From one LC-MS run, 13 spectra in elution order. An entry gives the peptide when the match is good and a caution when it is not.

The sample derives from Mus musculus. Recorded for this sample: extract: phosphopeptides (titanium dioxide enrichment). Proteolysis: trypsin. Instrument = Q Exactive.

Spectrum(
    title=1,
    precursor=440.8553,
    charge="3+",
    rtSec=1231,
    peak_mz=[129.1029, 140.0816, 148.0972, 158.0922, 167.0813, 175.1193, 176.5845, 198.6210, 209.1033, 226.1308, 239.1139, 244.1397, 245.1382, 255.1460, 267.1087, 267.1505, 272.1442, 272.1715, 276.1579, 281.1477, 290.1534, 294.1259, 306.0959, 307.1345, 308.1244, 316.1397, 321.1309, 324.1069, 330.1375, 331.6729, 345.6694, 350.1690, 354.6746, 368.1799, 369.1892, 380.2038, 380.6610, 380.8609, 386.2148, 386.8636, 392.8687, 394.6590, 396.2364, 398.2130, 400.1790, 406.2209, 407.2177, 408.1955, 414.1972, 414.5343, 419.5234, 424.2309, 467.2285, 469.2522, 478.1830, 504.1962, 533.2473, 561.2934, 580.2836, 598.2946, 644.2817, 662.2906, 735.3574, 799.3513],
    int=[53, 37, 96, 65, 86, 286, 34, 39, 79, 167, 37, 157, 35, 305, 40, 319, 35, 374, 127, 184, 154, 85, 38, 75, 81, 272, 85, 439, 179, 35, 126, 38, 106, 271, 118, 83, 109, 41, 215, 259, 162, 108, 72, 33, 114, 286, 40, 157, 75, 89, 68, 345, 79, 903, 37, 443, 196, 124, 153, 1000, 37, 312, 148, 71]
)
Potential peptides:
- RS(ph)PTHEM(ox)NPR [probable]
Peak assignments: y1-NH3 at 158.09, y1 at 175.12, b2-H3PO4 at 226.13, internal-TH at 239.11, y2-NH3 at 255.15, internal-HE at 267.11, y2 at 272.17, b5-H3PO4²⁺ at 281.15, b2-H2O at 306.10, b5-H2O²⁺ at 321.13, b2 at 324.11, b5²⁺ at 330.14, b6-H3PO4²⁺ at 345.67, y6-CH4SO²⁺ at 368.18, y3-NH3 at 369.19, y3 at 386.21, b6²⁺ at 394.66, y6²⁺ at 400.18, prec-H3PO4³⁺ at 408.20, prec-CH4SO³⁺ at 419.52, b4-H3PO4 at 424.23, y4-CH4SO at 469.25, b4-H2O at 504.20, y4 at 533.25, b5-H3PO4 at 561.29, y5-CH4SO at 598.29, y5-H2O at 644.28, y5 at 662.29, y6-CH4SO at 735.36, y6 at 799.35

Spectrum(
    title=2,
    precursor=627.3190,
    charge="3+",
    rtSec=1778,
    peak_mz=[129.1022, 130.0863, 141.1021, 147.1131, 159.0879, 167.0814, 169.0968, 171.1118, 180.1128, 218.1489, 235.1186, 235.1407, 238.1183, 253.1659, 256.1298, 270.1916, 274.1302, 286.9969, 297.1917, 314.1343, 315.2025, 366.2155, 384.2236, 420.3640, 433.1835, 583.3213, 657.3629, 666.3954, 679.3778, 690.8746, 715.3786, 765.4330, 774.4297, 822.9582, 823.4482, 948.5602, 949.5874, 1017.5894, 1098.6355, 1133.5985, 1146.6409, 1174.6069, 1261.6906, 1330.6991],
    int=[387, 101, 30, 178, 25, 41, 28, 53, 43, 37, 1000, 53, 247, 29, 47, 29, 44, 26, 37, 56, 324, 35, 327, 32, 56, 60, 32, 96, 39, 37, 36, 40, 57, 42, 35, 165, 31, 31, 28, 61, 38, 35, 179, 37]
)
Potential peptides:
- HPTDIRPPEQVKS(ph)PAK [probable]
Peak assignments: y1-H2O at 129.10, y1-NH3 at 130.09, internal-PA-CO at 141.10, y1 at 147.11, internal-PA at 169.10, y2 at 218.15, b2 at 235.12, internal-IR at 270.19, y3-H2O at 297.19, internal-PTD at 314.13, y3 at 315.20, y4-H3PO4 at 384.22, b4-H2O at 433.18, internal-PTDIR at 583.32, y12-H3PO4²⁺ at 666.40, internal-PPEQVK at 679.38, b12-H2O²⁺ at 690.87, y12²⁺ at 715.38, y14-H3PO4²⁺ at 774.43, y15-H3PO4²⁺ at 822.96

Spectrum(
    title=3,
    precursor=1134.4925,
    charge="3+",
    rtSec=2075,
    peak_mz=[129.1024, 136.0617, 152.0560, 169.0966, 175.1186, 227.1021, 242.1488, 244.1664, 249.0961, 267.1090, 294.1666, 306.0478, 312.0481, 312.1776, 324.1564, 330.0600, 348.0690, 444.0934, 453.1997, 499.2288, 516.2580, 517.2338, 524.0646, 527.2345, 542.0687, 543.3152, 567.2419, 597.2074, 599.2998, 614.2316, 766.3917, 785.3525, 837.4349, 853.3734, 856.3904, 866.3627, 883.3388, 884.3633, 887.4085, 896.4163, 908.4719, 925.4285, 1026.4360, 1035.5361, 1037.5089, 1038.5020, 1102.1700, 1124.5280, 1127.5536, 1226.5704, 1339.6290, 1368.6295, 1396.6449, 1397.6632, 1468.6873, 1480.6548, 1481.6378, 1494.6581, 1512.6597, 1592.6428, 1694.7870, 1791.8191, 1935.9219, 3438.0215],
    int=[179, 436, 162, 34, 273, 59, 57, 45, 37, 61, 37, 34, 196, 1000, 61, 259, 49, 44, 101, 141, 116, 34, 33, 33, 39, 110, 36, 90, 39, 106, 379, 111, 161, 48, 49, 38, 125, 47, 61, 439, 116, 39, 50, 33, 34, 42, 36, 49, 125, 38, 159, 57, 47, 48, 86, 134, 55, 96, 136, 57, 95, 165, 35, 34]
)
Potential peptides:
- KGS(ph)FNPGDASGPEAAGSPPEEGGTSEAAPNKDHR [probable]
Peak assignments: b2-NH3 at 169.10, y1 at 175.12, internal-PE at 227.10, y2-H2O at 294.17, y2 at 312.18, internal-PPE at 324.16, internal-PPEE at 453.20, b5-H3PO4 at 516.26, internal-PPEEGG at 567.24, b5-NH3 at 597.21, b5 at 614.23, y6 at 766.39, b8-H3PO4 at 785.35, y7 at 837.43, b9-H3PO4 at 856.39, b8 at 883.34, y17-H2O²⁺ at 887.41, y17²⁺ at 896.42, y8 at 908.47, y9 at 1037.51, y10 at 1124.53, y13 at 1339.63, b15-H3PO4 at 1368.63, y14 at 1468.69, b17-H3PO4 at 1512.66, b17-H2O at 1592.64, y16 at 1694.79, y17 at 1791.82

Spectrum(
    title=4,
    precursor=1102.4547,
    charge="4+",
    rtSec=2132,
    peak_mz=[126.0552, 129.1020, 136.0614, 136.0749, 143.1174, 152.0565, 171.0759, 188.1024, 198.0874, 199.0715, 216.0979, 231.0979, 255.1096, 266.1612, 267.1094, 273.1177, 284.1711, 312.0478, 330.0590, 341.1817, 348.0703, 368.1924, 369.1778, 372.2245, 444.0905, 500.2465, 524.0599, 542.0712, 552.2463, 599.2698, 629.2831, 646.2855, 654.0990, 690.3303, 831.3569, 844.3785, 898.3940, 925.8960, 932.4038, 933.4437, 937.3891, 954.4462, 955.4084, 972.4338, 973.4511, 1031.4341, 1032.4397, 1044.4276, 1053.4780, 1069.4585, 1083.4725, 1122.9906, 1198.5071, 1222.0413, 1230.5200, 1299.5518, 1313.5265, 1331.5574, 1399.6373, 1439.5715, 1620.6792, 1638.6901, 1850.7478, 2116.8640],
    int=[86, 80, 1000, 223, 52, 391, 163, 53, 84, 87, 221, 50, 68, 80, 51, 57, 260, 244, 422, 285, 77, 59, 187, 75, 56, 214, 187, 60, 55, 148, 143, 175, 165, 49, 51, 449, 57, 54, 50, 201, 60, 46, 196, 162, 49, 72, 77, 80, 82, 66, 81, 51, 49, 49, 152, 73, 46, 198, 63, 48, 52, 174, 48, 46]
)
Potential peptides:
- QSGLYDGQTHQTVTNC(cam)AQDRES(ph)PDGSYTEEQSQESEHK [likely]
- QSGLYDGQTHQTVT(ph)NC(cam)AQDRESPDGSYTEEQSQESEHK [unlikely]
- QSGLYDGQT(ph)HQTVTNC(cam)AQDRESPDGSYTEEQSQESEHK [unlikely]
Localization is not certain.
Peak assignments (first sequence): y1-H2O at 129.10, imm Y at 136.07, a2 at 188.10, b2-H2O at 198.09, b2-NH3 at 199.07, b2 at 216.10, internal-TE at 231.10, b3-H2O at 255.11, y2-H2O at 266.16, internal-EH at 267.11, b3 at 273.12, y2 at 284.17, b4-H2O at 368.19, b4-NH3 at 369.18, y4 at 500.25, b11-H2O²⁺ at 599.27, y5 at 629.28, b6-H2O at 646.29, b8-H2O at 831.36, y7 at 844.38, y16²⁺ at 925.90, b9-H2O at 932.40, y8-NH3 at 955.41, y8 at 972.43, b19-NH3²⁺ at 1044.43, b10-H2O at 1069.46, y9-H2O at 1083.47, b11-NH3 at 1198.51, y10 at 1230.52, b12-NH3 at 1299.55, y11 at 1331.56, y14-H2O at 1620.68, y14 at 1638.69, y16 at 1850.75

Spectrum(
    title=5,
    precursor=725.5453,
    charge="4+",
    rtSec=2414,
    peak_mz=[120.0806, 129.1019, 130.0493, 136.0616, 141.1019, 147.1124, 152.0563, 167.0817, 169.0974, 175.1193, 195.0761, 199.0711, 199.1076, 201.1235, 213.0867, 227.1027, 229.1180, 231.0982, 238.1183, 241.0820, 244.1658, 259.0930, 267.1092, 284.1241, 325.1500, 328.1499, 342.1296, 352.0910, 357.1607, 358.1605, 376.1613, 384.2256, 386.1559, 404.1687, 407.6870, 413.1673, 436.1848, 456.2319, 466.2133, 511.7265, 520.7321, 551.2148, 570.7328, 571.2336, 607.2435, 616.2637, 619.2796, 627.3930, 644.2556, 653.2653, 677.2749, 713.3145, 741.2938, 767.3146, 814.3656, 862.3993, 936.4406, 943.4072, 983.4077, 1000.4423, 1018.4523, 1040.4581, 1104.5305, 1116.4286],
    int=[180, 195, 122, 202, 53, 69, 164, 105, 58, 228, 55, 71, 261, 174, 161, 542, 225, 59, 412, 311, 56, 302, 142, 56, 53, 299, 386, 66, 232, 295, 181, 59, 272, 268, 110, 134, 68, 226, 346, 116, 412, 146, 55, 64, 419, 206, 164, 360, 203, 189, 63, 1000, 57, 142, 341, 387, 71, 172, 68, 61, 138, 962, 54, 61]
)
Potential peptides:
- EHHPEEGFS(ph)GSEVEEVPETPC(cam)GSHR [possible]
- EHHPEEGFSGS(ph)EVEEVPETPC(cam)GSHR [possible]
Localization is not certain.
Peak assignments (first sequence): imm F at 120.08, y1 at 175.12, internal-TP at 199.11, internal-EV-CO at 201.12, internal-ET-H2O at 213.09, internal-PE at 227.10, internal-EV at 229.12, internal-ET at 231.10, internal-EE-H2O at 241.08, internal-EE at 259.09, b2 at 267.11, internal-PET at 328.15, y6²⁺ at 357.16, internal-EVE at 358.16, b3-H2O at 386.16, b3 at 404.17, y7²⁺ at 407.69, internal-PEEG at 413.17, y4 at 456.23, y9-H2O²⁺ at 511.73, y9²⁺ at 520.73, y5 at 616.26, b12-H3PO4²⁺ at 653.27, y6 at 713.31, b6-H2O at 741.29, b14-H3PO4²⁺ at 767.31, y7 at 814.37, y8 at 943.41, y9 at 1040.46

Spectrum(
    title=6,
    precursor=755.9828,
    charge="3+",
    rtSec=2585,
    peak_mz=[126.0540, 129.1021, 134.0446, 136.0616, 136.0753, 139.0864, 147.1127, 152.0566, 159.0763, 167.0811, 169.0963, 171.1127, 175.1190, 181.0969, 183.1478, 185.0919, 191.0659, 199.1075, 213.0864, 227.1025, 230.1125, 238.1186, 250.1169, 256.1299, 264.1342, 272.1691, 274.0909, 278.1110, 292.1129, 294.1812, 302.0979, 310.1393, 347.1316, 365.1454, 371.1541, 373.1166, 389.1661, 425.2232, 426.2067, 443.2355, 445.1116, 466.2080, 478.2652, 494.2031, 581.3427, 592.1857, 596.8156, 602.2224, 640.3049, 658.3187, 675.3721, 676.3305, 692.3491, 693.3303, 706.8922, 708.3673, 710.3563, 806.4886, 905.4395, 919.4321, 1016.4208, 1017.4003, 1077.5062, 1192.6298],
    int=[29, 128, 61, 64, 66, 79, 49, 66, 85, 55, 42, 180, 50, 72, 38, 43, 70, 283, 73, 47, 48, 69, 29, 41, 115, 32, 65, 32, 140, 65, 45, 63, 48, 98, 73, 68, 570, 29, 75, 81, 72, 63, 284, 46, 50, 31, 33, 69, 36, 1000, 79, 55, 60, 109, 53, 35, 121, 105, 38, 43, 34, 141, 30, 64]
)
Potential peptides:
- QSARPST(ph)PEPDC(cam)TQLEPTGD [possible]
- QSARPS(ph)TPEPDC(cam)TQLEPTGD [unlikely]
Localization is not certain.
Peak assignments (first sequence): y1 at 134.04, y2 at 191.07, internal-PTG-H2O at 238.12, internal-PTG at 256.13, y3 at 292.11, y4-H2O at 371.15, internal-PDC(cam) at 373.12, y4 at 389.17, b4-H2O at 425.22, b4-NH3 at 426.21, b4 at 443.24, internal-PDC(cam)TQ at 602.22, b7-H3PO4 at 710.36, b9-H2O at 1016.42, b9-NH3 at 1017.40

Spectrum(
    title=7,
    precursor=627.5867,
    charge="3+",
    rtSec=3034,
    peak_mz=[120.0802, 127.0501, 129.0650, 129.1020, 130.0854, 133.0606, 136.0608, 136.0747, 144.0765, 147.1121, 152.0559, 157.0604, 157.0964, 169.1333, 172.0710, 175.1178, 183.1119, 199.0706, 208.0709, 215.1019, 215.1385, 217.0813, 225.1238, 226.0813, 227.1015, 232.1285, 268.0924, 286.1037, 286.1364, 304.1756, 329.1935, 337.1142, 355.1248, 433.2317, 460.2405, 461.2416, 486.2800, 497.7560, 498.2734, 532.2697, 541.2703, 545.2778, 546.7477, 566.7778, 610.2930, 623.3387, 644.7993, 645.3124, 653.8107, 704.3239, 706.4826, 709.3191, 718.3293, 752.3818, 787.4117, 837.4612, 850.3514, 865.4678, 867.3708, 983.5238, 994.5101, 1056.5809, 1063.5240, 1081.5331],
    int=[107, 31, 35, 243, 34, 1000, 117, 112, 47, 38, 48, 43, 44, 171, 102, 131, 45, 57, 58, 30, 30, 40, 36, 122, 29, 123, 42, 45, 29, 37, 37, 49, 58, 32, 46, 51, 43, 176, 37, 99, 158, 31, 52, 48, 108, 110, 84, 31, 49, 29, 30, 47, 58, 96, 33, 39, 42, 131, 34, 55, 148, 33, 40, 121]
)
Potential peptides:
- FRIS(ph)HELESSS(ph)SEVN [unlikely]
- FRIS(ph)HELESSSS(ph)EVN [unlikely]
- FRIS(ph)HELESS(ph)SSEVN [unlikely]
Localization is not certain.
Peak assignments (first sequence): imm F at 120.08, y1 at 133.06, b2-NH3²⁺ at 144.08, internal-ES-H2O at 199.07, y2-NH3 at 215.10, internal-ES at 217.08, y2 at 232.13, b2 at 304.18, b7-H3PO4²⁺ at 433.23, b4-H3PO4 at 486.28, b8-H3PO4²⁺ at 497.76, b9-H3PO4²⁺ at 541.27, b8²⁺ at 546.75, b5-H3PO4 at 623.34, b6-H3PO4 at 752.38, b6 at 850.35, b7-H3PO4 at 865.47, b8-H3PO4 at 994.51, b9-H3PO4 at 1081.53

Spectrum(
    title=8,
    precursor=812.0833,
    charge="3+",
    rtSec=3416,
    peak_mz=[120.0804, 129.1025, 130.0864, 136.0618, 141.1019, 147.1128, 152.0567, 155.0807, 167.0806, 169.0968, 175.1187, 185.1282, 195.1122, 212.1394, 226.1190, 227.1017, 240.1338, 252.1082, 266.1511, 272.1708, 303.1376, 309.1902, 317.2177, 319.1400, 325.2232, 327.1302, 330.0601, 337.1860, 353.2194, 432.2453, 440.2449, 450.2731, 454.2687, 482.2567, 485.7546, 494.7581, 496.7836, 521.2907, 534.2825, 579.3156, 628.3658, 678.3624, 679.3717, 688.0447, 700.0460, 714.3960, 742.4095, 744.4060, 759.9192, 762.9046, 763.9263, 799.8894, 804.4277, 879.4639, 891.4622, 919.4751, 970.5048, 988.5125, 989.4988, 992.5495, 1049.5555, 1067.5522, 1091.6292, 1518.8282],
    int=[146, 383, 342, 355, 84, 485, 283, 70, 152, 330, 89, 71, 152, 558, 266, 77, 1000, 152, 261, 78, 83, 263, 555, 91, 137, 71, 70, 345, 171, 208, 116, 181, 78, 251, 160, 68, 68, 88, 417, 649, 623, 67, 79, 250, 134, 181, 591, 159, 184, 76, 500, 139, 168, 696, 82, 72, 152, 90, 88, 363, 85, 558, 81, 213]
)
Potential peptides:
- GS(ph)LPPAALEPQTTVIHNPVDGIK [confident]
Peak assignments: y1-H2O at 129.10, y1-NH3 at 130.09, y1 at 147.11, b3-H3PO4 at 240.13, internal-PPA at 266.15, y3 at 317.22, b4-H3PO4 at 337.19, internal-PAAL at 353.22, y4 at 432.25, y8²⁺ at 440.24, internal-PPAAL at 450.27, y9²⁺ at 496.78, internal-PPAALE at 579.32, y6 at 628.37, y7 at 742.41, y14²⁺ at 759.92, y8 at 879.46, y9 at 992.55, y10 at 1091.63, y14 at 1518.83

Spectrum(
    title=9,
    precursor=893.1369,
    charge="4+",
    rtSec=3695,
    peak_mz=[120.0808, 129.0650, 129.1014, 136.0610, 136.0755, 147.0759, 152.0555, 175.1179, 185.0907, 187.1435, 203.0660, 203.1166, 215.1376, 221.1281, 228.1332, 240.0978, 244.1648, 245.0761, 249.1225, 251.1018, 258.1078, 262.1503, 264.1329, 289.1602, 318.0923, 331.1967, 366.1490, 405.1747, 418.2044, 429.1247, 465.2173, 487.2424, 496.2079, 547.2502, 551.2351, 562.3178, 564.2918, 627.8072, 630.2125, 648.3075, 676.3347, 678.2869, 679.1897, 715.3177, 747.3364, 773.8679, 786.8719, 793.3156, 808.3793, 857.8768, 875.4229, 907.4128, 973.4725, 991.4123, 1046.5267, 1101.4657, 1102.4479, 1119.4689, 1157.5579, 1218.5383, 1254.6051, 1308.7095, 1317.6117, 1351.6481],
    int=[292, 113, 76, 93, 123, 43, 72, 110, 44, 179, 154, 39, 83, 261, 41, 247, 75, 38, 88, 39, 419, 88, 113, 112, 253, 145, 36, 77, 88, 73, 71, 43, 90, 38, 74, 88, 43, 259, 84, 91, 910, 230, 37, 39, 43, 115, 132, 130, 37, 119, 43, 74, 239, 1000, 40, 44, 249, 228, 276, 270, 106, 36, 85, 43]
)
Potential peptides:
- SSTFSS(ph)FDNDIENHLIGGHNVVQPTDMEENR [unlikely]
- S(ph)STFSSFDNDIENHLIGGHNVVQPTDMEENR [unlikely]
- SS(ph)TFSSFDNDIENHLIGGHNVVQPTDMEENR [unlikely]
- SSTFS(ph)SFDNDIENHLIGGHNVVQPTDMEENR [unlikely]
Localization is not certain.
Peak assignments (first sequence): imm F at 120.08, a2 at 147.08, y1 at 175.12, internal-IGG at 228.13, b3-H2O at 258.11, y2 at 289.16, internal-GGHN at 366.15, b4-H2O at 405.17, y3 at 418.20, y8²⁺ at 496.21, y4 at 547.25, y9-H2O²⁺ at 551.24, y5 at 678.29, y6 at 793.32, y8 at 991.41, y9-H2O at 1101.47, y9-NH3 at 1102.45, y9 at 1119.47, y10 at 1218.54, y11 at 1317.61

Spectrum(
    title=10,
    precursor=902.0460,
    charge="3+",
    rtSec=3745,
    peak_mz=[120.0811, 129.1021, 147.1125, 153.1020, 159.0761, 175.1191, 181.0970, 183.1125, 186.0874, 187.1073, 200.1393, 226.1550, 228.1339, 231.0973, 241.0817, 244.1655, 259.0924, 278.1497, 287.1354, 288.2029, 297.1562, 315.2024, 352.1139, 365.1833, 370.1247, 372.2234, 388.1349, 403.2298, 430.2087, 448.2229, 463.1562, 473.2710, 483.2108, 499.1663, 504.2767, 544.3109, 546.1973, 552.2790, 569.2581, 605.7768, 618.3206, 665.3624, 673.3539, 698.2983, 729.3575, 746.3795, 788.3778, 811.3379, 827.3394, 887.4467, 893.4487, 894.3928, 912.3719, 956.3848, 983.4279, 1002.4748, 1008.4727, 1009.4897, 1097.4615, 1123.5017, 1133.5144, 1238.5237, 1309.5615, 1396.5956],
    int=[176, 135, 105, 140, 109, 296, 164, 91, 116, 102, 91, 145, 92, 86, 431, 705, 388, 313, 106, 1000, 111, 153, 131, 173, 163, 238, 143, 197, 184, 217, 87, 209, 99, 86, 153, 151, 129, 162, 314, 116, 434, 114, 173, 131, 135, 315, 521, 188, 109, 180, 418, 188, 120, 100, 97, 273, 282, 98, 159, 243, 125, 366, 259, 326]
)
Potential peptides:
- T(ph)PPST(ph)PPATANLSADDDFQNTDLR [probable]
- T(ph)PPS(ph)TPPATANLSADDDFQNTDLR [unlikely]
Localization is not certain.
Peak assignments (first sequence): imm F at 120.08, internal-SA at 159.08, y1 at 175.12, b2-H3PO4 at 181.10, internal-AN at 186.09, internal-NL-CO at 200.14, internal-NL at 228.13, b3-H3PO4 at 278.15, internal-TAN at 287.14, y2 at 288.20, b4-H3PO4 at 365.18, y3 at 403.23, b4 at 463.16, y4 at 504.28, b5-H3PO4 at 546.20, internal-PPATAN at 552.28, y5 at 618.32, y6-NH3 at 729.36, y6 at 746.38, b8-H3PO4 at 811.34, y7 at 893.45, b10-H3PO4 at 983.43, y8 at 1008.47, b11-H3PO4 at 1097.46, y9 at 1123.50, y10 at 1238.52, y11 at 1309.56, y12 at 1396.60

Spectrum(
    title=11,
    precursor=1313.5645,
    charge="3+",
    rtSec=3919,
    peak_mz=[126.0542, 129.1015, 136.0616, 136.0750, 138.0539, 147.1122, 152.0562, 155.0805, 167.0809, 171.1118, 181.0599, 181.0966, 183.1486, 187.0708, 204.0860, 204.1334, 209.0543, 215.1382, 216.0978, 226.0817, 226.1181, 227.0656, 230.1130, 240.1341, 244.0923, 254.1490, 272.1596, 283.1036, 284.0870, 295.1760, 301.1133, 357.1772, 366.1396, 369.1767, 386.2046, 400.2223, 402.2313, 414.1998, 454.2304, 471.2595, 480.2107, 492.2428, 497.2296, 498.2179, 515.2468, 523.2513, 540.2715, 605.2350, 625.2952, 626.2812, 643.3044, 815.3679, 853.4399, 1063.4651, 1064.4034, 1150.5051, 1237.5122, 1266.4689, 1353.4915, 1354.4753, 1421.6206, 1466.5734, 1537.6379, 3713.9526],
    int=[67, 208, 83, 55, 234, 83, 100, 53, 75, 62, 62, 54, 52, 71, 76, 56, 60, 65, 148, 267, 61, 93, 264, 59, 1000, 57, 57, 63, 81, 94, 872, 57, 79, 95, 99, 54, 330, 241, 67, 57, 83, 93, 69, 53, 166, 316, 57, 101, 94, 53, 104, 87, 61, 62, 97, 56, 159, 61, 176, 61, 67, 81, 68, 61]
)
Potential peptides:
- NEGITQPLPDS(ph)PKPM(ox)GTDQAIDALSSDFTC(cam)SS(ph)PTGK [probable]
Peak assignments: y1-H2O at 129.10, y1 at 147.11, internal-GI at 171.11, internal-EG at 187.07, y2 at 204.13, internal-IT at 215.14, a2 at 216.10, b2-H2O at 226.08, internal-QP at 226.12, b2-NH3 at 227.07, internal-TQ at 230.11, b2 at 244.09, internal-GIT-H2O at 254.15, internal-GIT at 272.16, b3-H2O at 283.10, b3-NH3 at 284.09, b3 at 301.11, a4 at 386.20, y4 at 402.23, b4 at 414.20, y5-H3PO4 at 471.26, b5-H2O at 497.23, b5-NH3 at 498.22, b5 at 515.25, internal-PDS(ph)PK at 605.24, b6-H2O at 625.30, b6-NH3 at 626.28, b6 at 643.30, b8 at 853.44, y9 at 1064.40, y11 at 1266.47, y12 at 1353.49, y13 at 1466.57, y14 at 1537.64

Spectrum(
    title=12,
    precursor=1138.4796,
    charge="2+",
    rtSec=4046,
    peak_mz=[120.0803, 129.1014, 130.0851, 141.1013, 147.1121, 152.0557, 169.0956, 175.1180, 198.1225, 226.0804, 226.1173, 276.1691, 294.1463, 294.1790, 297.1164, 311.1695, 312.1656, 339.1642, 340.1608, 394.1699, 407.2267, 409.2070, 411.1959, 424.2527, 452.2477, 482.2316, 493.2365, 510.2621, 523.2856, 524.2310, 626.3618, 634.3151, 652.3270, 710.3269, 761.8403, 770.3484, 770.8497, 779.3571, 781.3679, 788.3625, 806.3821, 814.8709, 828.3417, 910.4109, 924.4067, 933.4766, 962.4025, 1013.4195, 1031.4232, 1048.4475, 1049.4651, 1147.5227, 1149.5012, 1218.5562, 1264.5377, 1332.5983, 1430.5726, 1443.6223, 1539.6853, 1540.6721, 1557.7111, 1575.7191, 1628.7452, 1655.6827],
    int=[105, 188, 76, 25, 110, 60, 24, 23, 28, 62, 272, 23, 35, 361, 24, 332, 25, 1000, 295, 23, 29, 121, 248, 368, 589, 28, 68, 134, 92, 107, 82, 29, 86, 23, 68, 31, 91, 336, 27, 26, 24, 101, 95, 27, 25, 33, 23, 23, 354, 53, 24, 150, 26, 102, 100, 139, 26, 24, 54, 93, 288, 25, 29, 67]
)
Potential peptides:
- (pyro)-QNLLAPQNAVS(ph)S(ph)EEKDDFK [confident]
Peak assignments: imm F at 120.08, y1-H2O at 129.10, y1-NH3 at 130.09, internal-AP-CO at 141.10, y1 at 147.11, internal-AP at 169.10, internal-PQ-CO at 198.12, b2 at 226.08, internal-PQ at 226.12, y2-H2O at 276.17, y2 at 294.18, a3 at 311.17, b3 at 339.16, internal-PQN at 340.16, y3 at 409.21, internal-APQN at 411.20, a4 at 424.25, b4 at 452.25, internal-PQNAV at 510.26, b5 at 523.29, y4 at 524.23, y5-H2O at 634.32, y5 at 652.33, y6 at 781.37, y14-H3PO4²⁺ at 828.34, y7 at 910.41, b9 at 933.48, y12-H3PO4 at 1430.57, y14-H3PO4 at 1655.68

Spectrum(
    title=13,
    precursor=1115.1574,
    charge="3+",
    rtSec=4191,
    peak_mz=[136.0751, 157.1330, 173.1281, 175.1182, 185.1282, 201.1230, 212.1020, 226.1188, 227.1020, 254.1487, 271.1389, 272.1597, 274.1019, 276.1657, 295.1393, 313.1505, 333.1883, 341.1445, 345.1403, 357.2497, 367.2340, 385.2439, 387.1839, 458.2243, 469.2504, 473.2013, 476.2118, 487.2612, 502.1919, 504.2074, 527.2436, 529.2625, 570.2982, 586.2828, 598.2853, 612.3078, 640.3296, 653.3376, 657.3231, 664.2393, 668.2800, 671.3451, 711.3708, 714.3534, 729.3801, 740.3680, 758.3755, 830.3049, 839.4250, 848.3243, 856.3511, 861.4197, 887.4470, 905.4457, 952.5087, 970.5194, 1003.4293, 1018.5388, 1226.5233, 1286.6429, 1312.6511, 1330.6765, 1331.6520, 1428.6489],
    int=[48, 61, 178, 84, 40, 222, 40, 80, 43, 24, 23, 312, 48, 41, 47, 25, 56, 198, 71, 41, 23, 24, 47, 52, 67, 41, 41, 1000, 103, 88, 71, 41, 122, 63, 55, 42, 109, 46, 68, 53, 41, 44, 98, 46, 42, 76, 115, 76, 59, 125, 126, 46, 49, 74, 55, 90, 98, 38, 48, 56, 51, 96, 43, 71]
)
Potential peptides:
- TVAISDAAQLPQDYC(cam)TT(ph)PGGTLFSTT(ph)PGGTR [likely]
- TVAISDAAQLPQDYC(cam)T(ph)TPGGTLFSTT(ph)PGGTR [unlikely]
- TVAISDAAQLPQDY(ph)C(cam)TTPGGTLFSTT(ph)PGGTR [unlikely]
Localization is not certain.
Peak assignments (first sequence): imm Y at 136.08, internal-AI-CO at 157.13, a2 at 173.13, y1 at 175.12, internal-AI at 185.13, b2 at 201.12, internal-PGG at 212.10, internal-PQ at 226.12, b3-H2O at 254.15, internal-AAQ at 271.14, b3 at 272.16, internal-SDA at 274.10, y2 at 276.17, internal-PGGT at 313.15, y3 at 333.19, internal-PQD at 341.14, internal-SDAA at 345.14, a4 at 357.25, b4-H2O at 367.23, b4 at 385.24, internal-AISD at 387.18, y5-H2O at 469.25, y5 at 487.26, internal-PQDY at 504.21, y6-H3PO4 at 570.30, b7-H2O at 640.33, internal-PQDYC(cam) at 664.24, y6 at 668.28, y7-H3PO4 at 671.35, b8-H2O at 711.37, b8 at 729.38, y8-H3PO4 at 758.38, b9-H2O at 839.43, y8 at 856.35, y9-H3PO4 at 905.45, b10-H2O at 952.51, b10 at 970.52, y9 at 1003.43, y10-H3PO4 at 1018.54, y14-H3PO4 at 1330.68, y14 at 1428.65